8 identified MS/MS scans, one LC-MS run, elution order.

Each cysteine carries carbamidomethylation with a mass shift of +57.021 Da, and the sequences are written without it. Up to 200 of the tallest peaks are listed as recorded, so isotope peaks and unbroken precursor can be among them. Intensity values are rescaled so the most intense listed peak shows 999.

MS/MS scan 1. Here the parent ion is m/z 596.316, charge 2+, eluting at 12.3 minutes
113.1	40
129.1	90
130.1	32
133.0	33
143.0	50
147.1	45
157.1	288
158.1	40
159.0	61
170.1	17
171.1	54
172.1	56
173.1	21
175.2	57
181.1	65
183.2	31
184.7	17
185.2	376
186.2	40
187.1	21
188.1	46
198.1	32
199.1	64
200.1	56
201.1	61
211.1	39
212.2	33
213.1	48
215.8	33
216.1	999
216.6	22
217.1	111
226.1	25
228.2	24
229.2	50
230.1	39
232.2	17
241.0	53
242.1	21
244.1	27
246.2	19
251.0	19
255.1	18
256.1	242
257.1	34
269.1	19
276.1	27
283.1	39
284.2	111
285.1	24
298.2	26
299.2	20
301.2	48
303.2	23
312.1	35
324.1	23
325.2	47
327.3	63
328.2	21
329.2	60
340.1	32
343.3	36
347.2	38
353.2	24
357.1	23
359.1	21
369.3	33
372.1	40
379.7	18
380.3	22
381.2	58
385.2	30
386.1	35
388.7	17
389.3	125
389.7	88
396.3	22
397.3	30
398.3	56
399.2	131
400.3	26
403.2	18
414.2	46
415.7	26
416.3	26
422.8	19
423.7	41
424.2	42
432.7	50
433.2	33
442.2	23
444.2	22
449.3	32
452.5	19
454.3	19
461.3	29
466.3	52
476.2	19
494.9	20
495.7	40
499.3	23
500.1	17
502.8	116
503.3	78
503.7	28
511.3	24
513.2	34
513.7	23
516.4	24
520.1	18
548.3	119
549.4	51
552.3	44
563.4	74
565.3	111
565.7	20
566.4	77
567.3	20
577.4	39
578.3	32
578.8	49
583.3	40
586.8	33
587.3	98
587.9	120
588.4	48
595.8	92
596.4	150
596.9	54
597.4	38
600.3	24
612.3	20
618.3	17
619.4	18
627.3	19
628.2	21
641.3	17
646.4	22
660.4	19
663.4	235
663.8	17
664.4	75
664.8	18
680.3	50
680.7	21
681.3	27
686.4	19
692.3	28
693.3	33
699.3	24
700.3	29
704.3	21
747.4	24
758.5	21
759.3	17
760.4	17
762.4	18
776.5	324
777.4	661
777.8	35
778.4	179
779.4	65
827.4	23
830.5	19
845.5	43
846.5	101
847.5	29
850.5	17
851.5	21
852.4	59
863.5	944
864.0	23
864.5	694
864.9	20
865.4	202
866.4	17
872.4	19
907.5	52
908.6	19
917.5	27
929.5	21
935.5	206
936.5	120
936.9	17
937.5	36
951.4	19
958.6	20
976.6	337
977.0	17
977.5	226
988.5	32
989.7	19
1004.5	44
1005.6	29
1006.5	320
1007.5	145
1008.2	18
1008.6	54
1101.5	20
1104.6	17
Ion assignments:
m/z 147.1: y1
m/z 347.2: y3
m/z 461.3: y4
m/z 548.3: y5
m/z 663.4: y6
m/z 776.5: y7
m/z 863.5: y8
m/z 976.6: y9
m/z 216.1: b2
m/z 329.2: b3
m/z 416.3: b4
m/z 129.1: y1-H2O
m/z 646.4: y6-NH3
m/z 758.5: y7-H2O
m/z 846.5: y8-NH3
m/z 958.6: y9-H2O
m/z 198.1: b2-H2O
m/z 199.1: b2-NH3
m/z 398.3: b4-H2O
m/z 399.2: b4-NH3
m/z 511.3: b5-H2O
m/z 827.4: b8-H2O
m/z 587.3: precursor-H2O++
m/z 400.3: b4-NH3 isotope
m/z 549.4: y5 isotope
m/z 847.5: y8-NH3 isotope
Shortlist:
1. TNISLDSNTVK - 98%
Elemental formula: C49H86N14O20 | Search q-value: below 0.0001 | Organism: Nitrosopumilus maritimus

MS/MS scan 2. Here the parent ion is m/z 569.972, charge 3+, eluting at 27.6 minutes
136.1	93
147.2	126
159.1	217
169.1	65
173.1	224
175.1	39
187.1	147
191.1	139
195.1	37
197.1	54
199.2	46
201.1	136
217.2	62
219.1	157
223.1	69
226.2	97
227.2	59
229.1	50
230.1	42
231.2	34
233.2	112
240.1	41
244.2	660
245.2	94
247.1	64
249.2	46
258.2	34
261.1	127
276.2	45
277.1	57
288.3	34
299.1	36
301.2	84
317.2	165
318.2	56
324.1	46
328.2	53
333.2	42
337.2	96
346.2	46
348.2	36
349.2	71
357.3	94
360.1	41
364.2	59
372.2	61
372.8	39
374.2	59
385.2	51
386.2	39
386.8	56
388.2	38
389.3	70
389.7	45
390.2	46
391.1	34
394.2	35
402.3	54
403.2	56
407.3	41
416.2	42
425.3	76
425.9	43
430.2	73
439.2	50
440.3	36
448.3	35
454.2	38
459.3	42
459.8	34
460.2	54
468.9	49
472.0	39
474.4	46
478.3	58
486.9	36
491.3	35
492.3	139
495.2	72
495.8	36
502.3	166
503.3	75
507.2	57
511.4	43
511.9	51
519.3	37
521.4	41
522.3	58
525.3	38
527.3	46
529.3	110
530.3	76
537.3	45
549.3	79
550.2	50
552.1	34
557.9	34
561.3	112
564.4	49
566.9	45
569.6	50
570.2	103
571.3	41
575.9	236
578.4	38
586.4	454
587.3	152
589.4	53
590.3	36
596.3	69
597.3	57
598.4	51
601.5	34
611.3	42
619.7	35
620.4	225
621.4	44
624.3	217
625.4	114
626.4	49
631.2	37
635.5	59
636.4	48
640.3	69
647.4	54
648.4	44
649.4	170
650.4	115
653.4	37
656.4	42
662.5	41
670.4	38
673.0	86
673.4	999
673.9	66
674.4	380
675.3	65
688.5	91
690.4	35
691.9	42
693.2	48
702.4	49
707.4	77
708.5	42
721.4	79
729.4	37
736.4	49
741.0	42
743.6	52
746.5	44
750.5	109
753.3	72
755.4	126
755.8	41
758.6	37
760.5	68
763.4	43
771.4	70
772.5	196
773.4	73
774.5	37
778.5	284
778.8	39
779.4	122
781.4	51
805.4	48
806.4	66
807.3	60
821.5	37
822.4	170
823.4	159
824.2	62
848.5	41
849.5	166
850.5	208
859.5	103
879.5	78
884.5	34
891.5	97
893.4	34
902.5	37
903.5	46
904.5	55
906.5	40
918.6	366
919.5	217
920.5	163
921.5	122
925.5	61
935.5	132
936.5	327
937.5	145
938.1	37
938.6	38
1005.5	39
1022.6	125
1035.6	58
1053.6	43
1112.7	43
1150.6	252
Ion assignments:
m/z 147.2: y1
m/z 244.2: y2
m/z 357.3: y3
m/z 529.3: y5
m/z 586.4: y6
m/z 673.4: y7
m/z 337.2: y7++
m/z 772.5: y8
m/z 859.5: y9
m/z 226.2: b2
m/z 389.3: b3
m/z 502.3: b4
m/z 649.4: b5
m/z 778.5: b6
m/z 849.5: b7
m/z 936.5: b8
m/z 1035.6: b9
m/z 918.6: b8-H2O
m/z 750.5: a6
m/z 136.1: imm. Y
m/z 503.3: b4 isotope
m/z 587.3: y6 isotope
m/z 773.4: y8 isotope
m/z 919.5: b8-H2O isotope
m/z 937.5: b8 isotope
Shortlist:
1. KPYIFEASVSGGDIPK - 99%
Elemental formula: C79H122N18O24 | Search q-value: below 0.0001 | Organism: Nitrosopumilus maritimus

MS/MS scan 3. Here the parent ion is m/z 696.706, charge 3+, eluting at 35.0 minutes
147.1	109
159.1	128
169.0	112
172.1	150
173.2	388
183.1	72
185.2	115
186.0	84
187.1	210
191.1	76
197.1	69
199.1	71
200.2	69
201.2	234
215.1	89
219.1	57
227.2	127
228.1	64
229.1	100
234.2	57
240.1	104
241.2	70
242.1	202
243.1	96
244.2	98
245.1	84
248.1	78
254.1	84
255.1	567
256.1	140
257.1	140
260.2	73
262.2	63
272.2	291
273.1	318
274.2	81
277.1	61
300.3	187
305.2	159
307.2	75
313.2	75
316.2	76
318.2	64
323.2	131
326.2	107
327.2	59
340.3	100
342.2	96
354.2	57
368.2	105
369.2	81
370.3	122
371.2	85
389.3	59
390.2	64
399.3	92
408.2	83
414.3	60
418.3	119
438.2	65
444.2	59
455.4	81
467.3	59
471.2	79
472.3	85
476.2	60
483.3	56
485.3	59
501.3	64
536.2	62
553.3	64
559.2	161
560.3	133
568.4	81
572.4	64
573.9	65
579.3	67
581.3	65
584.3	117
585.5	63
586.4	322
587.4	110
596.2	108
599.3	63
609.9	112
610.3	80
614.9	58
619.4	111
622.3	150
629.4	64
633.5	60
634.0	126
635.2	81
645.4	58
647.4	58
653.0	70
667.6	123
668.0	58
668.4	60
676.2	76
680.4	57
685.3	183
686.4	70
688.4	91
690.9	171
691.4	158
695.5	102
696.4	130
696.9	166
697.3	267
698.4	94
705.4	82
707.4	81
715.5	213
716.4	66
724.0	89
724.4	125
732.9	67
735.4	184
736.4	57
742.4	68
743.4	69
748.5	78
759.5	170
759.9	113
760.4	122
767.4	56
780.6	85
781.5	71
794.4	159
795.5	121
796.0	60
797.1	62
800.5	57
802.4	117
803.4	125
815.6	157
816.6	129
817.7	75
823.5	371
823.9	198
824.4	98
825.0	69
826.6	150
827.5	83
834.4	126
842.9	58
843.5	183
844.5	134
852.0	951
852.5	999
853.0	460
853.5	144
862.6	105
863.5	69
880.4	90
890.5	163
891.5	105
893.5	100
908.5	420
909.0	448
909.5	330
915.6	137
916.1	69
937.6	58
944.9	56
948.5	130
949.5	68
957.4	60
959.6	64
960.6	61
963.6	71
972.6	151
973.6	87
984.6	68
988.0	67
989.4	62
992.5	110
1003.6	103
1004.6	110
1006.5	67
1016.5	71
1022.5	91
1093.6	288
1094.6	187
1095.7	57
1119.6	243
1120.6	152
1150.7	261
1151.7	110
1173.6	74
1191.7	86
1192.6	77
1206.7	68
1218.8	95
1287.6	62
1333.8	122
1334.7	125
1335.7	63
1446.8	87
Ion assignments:
m/z 147.1: y1
m/z 248.1: y2
m/z 305.2: y3
m/z 418.3: y4
m/z 586.4: y6
m/z 715.5: y7
m/z 843.5: y8
m/z 972.6: y9
m/z 1119.6: y10
m/z 609.9: y11++
m/z 1333.8: y12
m/z 667.6: y12++
m/z 1446.8: y13
m/z 724.0: y13++
m/z 759.5: y14++
m/z 823.5: y16++
m/z 852.0: y17++
m/z 908.5: y18++
m/z 172.1: b2
m/z 273.1: b3
m/z 485.3: b11++
m/z 800.5: b16++
m/z 255.1: b3-H2O
m/z 553.3: b7-H2O
m/z 472.3: y5-NH3 or a6
m/z 568.4: y6-H2O or y17+++
m/z 587.4: y6 isotope
m/z 716.4: y7 isotope
m/z 973.6: y9 isotope
m/z 1120.6: y10 isotope
m/z 1334.7: y12 isotope
Shortlist:
1. NGTLGGAALDVFEKEPAIGTK - 99%
Elemental formula: C92H150N24O31 | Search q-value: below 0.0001 | Organism: Nitrosopumilus maritimus

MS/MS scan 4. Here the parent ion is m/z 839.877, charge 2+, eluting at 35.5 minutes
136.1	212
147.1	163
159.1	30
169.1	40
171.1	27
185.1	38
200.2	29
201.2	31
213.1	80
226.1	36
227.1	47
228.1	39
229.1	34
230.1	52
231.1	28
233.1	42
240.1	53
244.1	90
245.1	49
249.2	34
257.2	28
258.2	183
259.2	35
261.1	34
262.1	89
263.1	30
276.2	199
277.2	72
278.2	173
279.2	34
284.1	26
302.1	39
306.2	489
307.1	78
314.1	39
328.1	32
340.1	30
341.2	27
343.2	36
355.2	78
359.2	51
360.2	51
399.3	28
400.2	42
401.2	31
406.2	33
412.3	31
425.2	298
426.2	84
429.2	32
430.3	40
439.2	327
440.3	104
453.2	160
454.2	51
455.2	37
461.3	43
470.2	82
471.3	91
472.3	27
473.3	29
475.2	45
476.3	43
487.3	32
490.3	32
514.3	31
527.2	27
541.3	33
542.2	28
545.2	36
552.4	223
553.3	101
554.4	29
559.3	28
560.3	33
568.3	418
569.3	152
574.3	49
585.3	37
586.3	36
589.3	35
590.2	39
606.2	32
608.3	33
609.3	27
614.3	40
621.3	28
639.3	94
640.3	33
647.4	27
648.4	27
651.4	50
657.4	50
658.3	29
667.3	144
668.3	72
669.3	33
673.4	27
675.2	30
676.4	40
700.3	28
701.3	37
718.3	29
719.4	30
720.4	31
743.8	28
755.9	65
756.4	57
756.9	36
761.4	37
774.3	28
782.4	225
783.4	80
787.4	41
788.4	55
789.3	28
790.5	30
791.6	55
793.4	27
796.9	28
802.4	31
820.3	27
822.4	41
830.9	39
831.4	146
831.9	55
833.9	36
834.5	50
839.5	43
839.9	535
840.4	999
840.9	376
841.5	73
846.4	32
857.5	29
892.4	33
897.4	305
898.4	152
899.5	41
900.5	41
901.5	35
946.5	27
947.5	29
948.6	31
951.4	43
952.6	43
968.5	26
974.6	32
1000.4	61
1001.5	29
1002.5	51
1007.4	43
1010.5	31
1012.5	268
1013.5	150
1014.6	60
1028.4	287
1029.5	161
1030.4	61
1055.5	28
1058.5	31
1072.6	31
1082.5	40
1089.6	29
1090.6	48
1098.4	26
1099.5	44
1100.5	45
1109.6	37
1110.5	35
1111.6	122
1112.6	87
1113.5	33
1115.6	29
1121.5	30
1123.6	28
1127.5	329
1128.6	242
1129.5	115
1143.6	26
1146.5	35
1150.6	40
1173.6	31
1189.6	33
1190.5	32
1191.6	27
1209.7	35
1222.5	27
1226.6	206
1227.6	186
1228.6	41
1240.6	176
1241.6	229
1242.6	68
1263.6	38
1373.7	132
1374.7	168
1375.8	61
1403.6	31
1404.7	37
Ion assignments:
m/z 147.1: y1
m/z 276.2: y2
m/z 439.2: y3
m/z 552.4: y4
m/z 651.4: y5
m/z 782.4: y6
m/z 1012.5: y8
m/z 1111.6: y9
m/z 1226.6: y10
m/z 1373.7: y11
m/z 755.9: y12++
m/z 169.1: b2
m/z 306.2: b3
m/z 453.2: b4
m/z 568.3: b5
m/z 667.3: b6
m/z 1028.4: b9
m/z 1127.5: b10
m/z 1240.6: b11
m/z 1403.6: b12
m/z 278.2: a3
m/z 425.2: a4
m/z 639.3: a6
m/z 1000.4: a9
m/z 1099.5: a10
m/z 897.4: y7 or b8
m/z 830.9: precursor-H2O++
m/z 136.1: imm. Y
m/z 440.3: y3 isotope
m/z 454.2: b4 isotope
m/z 553.3: y4 isotope
m/z 569.3: b5 isotope
m/z 668.3: b6 isotope
m/z 783.4: y6 isotope
m/z 1013.5: y8 isotope
m/z 1029.5: b9 isotope
m/z 1112.6: y9 isotope
m/z 1128.6: b10 isotope
m/z 1227.6: y10 isotope
Shortlist:
1. (pyro)-QGHFDVDDMVLYEK - 99%
Elemental formula: C75H107N17O25S | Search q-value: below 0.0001 | Organism: Nitrosopumilus maritimus

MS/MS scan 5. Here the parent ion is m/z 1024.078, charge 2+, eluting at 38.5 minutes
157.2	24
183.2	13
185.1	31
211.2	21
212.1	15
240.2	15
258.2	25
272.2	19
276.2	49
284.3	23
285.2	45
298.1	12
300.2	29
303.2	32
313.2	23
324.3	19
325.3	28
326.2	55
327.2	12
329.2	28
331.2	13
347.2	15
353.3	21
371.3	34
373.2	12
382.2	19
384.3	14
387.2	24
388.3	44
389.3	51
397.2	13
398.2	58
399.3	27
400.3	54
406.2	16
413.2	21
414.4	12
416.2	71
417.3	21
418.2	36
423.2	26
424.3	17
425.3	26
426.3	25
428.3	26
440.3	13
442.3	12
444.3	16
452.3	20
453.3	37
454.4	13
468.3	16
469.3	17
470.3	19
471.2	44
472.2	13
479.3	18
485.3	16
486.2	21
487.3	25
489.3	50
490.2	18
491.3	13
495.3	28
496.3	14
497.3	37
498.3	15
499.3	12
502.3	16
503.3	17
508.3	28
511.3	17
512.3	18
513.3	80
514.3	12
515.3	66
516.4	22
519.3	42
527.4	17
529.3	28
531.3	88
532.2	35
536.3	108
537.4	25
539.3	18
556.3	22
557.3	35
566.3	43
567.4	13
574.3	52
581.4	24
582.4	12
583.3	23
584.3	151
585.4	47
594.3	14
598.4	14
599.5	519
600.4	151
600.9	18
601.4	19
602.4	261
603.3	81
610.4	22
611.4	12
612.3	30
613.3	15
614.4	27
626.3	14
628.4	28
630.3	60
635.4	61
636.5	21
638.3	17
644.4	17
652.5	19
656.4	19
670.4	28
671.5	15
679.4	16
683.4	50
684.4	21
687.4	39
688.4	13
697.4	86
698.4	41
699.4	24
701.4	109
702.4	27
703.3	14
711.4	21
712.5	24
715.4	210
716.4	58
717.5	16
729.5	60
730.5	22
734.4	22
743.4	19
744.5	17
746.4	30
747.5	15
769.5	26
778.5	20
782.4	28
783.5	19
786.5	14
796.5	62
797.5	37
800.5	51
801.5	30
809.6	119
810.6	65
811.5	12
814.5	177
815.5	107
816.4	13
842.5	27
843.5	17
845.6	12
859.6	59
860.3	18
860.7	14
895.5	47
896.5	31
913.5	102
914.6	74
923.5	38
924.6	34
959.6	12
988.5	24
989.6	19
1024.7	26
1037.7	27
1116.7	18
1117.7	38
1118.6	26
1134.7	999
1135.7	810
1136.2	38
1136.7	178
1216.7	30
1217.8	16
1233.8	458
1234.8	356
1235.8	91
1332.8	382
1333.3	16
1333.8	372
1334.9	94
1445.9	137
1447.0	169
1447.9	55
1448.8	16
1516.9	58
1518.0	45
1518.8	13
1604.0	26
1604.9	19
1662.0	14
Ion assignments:
m/z 276.2: y2
m/z 389.3: y3
m/z 599.5: y5
m/z 712.5: y6
m/z 809.6: y7
m/z 923.5: y8
m/z 1037.7: y9
m/z 1134.7: y10
m/z 1233.8: y11
m/z 1332.8: y12
m/z 1445.9: y13
m/z 1516.9: y14
m/z 1604.0: y15
m/z 185.1: b2
m/z 300.2: b3
m/z 387.2: b4
m/z 531.3: b6
m/z 602.4: b7
m/z 715.4: b8
m/z 814.5: b9
m/z 913.5: b10
m/z 258.2: y2-H2O
m/z 371.3: y3-H2O
m/z 581.4: y5-H2O
m/z 1117.7: y10-NH3
m/z 1216.7: y11-NH3
m/z 513.3: b6-H2O
m/z 584.3: b7-H2O
m/z 697.4: b8-H2O
m/z 796.5: b9-H2O
m/z 895.5: b10-H2O
m/z 157.2: a2
m/z 416.2: a5
m/z 574.3: a7
m/z 687.4: a8
m/z 514.3: b6-H2O isotope
m/z 532.2: b6 isotope
m/z 585.4: b7-H2O isotope
m/z 600.4: y5 isotope
m/z 603.3: b7 isotope
m/z 716.4: b8 isotope
m/z 797.5: b9-H2O isotope
m/z 810.6: y7 isotope
m/z 815.5: b9 isotope
m/z 896.5: b10-H2O isotope
m/z 914.6: b10 isotope
m/z 1118.6: y10-NH3 isotope
m/z 1135.7: y10 isotope
m/z 1217.8: y11-NH3 isotope
m/z 1234.8: y11 isotope
m/z 1518.0: y14 isotope
m/z 1604.9: y15 isotope
Shortlist:
1. LADSGSAIVVPNNPIPLIEK - 99%
Elemental formula: C92H155N23O29 | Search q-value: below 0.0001 | Organism: Nitrosopumilus maritimus

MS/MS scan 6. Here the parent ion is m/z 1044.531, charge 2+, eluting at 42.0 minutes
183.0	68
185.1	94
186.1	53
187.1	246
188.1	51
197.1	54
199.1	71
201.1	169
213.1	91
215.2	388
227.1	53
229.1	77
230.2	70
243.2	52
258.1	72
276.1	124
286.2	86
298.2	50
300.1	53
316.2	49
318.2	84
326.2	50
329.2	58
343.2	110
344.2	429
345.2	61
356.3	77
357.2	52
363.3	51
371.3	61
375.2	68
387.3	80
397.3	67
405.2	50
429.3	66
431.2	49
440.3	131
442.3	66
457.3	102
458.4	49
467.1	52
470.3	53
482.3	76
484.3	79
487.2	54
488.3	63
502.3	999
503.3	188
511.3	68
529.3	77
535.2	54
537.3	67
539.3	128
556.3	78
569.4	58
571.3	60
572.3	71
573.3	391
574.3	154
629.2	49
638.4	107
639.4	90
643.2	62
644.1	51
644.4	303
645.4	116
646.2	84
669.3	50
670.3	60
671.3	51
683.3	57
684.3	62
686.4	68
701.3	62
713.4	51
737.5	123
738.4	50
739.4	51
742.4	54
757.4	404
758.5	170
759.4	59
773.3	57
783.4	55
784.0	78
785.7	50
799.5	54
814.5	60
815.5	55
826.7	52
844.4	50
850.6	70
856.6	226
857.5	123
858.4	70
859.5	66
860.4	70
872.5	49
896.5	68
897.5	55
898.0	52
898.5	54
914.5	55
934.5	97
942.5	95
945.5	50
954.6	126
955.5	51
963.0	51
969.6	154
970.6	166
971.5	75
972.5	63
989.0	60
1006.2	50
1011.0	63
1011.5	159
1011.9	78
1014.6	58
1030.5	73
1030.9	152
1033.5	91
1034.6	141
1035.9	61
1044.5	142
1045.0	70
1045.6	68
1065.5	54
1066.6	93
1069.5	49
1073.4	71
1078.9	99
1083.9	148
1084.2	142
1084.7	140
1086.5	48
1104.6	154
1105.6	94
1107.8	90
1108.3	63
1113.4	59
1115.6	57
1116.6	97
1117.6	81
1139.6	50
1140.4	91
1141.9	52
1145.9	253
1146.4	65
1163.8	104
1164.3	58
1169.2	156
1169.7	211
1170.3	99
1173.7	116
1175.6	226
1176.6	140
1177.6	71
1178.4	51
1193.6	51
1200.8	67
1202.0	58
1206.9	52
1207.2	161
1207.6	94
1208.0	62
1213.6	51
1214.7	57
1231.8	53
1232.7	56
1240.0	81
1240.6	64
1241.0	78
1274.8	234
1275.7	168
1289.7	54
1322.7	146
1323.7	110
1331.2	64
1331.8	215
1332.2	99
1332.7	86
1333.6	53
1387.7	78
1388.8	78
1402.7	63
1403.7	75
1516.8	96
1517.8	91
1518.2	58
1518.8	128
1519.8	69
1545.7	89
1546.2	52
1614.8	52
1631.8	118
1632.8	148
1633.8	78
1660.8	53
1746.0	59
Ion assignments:
m/z 276.1: y2
m/z 405.2: y3
m/z 502.3: y4
m/z 573.3: y5
m/z 644.4: y6
m/z 757.4: y7
m/z 856.6: y8
m/z 969.6: y9
m/z 1116.6: y10
m/z 1173.7: y11
m/z 1402.7: y13
m/z 1517.8: y14
m/z 1631.8: y15
m/z 215.2: b2
m/z 344.2: b3
m/z 457.3: b4
m/z 571.3: b5
m/z 686.4: b6
m/z 1232.7: b11
m/z 1331.8: b12
m/z 387.3: y3-H2O
m/z 484.3: y4-H2O
m/z 556.3: y5-NH3
m/z 1614.8: y15-NH3
m/z 197.1: b2-H2O
m/z 326.2: b3-H2O
m/z 669.3: b6-NH3
m/z 783.4: b7-NH3
m/z 1214.7: b11-H2O
m/z 187.1: a2
m/z 316.2: a3
m/z 429.3: a4
m/z 503.3: y4 isotope
m/z 574.3: y5 isotope
m/z 645.4: y6 isotope
m/z 758.5: y7 isotope
m/z 857.5: y8 isotope
m/z 1117.6: y10 isotope
m/z 1632.8: y15 isotope
Shortlist:
1. TLEINDNDGFLVLAAPEEK - 99%
Elemental formula: C92H146N22O33 | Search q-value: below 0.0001 | Organism: Nitrosopumilus maritimus

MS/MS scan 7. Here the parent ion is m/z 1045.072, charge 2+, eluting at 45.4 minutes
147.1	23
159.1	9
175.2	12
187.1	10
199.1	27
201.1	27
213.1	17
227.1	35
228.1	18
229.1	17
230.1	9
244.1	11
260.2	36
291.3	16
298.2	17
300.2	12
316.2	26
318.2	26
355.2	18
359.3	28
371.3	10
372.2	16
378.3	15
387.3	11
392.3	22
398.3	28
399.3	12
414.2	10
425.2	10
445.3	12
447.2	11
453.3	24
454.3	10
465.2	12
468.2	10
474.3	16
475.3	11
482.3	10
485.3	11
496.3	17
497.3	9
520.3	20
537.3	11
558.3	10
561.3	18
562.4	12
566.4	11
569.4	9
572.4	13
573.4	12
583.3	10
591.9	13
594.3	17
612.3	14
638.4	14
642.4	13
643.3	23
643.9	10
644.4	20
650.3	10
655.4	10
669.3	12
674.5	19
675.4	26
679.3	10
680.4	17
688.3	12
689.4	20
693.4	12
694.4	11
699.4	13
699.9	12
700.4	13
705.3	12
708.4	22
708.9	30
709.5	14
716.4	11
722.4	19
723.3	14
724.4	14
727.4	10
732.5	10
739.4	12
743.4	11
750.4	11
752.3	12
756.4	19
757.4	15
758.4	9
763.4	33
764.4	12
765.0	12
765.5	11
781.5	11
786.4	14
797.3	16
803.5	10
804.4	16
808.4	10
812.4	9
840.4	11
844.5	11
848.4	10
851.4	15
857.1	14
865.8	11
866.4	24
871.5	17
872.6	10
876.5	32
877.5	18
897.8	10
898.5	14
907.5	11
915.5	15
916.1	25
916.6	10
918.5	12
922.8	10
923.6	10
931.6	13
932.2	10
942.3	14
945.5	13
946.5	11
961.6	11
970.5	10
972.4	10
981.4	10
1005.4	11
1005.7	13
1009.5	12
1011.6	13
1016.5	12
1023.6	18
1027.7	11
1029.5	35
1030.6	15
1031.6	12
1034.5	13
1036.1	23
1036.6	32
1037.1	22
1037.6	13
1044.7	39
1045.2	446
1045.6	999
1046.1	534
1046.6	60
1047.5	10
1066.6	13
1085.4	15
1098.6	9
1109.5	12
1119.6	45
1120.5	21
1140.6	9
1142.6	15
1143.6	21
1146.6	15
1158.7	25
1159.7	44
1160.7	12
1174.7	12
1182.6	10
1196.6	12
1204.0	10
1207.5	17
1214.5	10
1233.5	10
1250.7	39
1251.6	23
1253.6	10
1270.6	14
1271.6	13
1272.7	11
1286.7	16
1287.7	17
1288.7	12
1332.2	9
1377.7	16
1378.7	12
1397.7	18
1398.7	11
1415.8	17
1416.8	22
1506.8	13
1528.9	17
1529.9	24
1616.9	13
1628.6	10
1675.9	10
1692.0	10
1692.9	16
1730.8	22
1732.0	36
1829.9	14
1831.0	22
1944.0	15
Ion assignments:
m/z 147.1: y1
m/z 260.2: y2
m/z 359.3: y3
m/z 474.3: y4
m/z 561.3: y5
m/z 674.5: y6
m/z 803.5: y7
m/z 931.6: y8
m/z 1692.0: y15
m/z 398.3: b4
m/z 642.4: b6
m/z 743.4: b7
m/z 844.5: b8
m/z 945.5: b9
m/z 1158.7: b11
m/z 1286.7: b12
m/z 1415.8: b13
m/z 1528.9: b14
m/z 1730.8: b16
m/z 1829.9: b17
m/z 1140.6: b11-H2O
m/z 1036.1: precursor-H2O++
Shortlist:
1. GALRPFTTTVNQELSDVLK - 98%
Elemental formula: C92H153N25O30 | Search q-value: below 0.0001 | Organism: Nitrosopumilus maritimus

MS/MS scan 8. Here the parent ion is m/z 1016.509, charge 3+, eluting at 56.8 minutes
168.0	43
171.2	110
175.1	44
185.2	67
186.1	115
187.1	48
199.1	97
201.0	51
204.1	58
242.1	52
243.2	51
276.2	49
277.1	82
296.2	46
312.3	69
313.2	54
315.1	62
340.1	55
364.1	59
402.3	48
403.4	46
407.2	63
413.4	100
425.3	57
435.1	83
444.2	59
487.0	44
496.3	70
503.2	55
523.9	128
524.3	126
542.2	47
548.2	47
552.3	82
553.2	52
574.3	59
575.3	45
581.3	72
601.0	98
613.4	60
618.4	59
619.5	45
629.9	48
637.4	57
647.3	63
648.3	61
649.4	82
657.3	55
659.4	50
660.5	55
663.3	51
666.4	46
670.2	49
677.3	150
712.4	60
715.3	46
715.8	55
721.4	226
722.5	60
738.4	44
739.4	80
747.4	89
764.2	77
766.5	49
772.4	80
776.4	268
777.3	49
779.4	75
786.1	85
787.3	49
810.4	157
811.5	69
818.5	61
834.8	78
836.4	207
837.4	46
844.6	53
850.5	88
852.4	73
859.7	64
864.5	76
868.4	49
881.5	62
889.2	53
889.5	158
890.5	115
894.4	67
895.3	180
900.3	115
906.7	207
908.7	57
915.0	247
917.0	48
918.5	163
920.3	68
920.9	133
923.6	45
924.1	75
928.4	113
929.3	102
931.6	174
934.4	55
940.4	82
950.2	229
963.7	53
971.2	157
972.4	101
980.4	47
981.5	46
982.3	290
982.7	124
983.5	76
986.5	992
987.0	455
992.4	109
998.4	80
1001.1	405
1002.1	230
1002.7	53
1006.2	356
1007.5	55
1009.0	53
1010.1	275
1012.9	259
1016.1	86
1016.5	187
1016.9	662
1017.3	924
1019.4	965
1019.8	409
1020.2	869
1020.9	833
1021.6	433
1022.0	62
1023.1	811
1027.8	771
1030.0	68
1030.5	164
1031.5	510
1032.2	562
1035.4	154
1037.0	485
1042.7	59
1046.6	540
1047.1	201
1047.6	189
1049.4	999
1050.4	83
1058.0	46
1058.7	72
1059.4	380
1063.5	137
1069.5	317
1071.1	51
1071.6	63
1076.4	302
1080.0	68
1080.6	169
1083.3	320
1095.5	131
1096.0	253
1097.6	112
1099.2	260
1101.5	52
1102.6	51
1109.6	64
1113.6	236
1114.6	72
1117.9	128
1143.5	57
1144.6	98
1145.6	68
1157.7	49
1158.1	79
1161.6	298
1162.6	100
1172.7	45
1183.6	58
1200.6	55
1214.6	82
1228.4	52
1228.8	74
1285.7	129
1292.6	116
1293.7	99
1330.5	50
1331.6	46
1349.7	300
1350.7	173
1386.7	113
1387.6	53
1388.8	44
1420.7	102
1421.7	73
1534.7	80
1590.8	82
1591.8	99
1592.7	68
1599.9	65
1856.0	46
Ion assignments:
m/z 175.1: y1
m/z 402.3: y3
m/z 721.4: y6
m/z 836.4: y7
m/z 1046.6: y9
m/z 523.9: y9++
m/z 1161.6: y10
m/z 1292.6: y11
m/z 1349.7: y12
m/z 1420.7: y13
m/z 1534.7: y14
m/z 1031.5: y19++
m/z 1080.0: y20++
m/z 435.1: b4
m/z 677.3: b6
m/z 776.4: b7
m/z 889.5: b8
m/z 986.5: b9
m/z 601.0: b11++
m/z 1214.6: b23++
m/z 1144.6: y10-NH3
m/z 659.4: b6-H2O
m/z 1097.6: b21-H2O++
m/z 649.4: a6
m/z 722.5: y6 isotope
m/z 777.3: b7 isotope
m/z 837.4: y7 isotope
m/z 890.5: b8 isotope
m/z 1145.6: y10-NH3 isotope
m/z 1162.6: y10 isotope
m/z 1293.7: y11 isotope
m/z 1350.7: y12 isotope
m/z 1421.7: y13 isotope
Shortlist:
1. YAEALEVIPLTIAENAGMDPIDTM(ox)ANLR - 99%
Elemental formula: C132H215N33O45S2 | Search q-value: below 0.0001 | Organism: Nitrosopumilus maritimus

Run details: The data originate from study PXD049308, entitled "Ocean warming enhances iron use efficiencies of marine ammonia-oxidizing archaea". Taxonomy: Nitrosopumilus maritimus SCM1. The sample: strain: SCM1; material: whole cells; medium: trace metal clean medium with 1 mM ammonia. Protease: trypsin. Spectra from Orbitrap Fusion. Expect fragment mass errors of up to 0.5 m/z.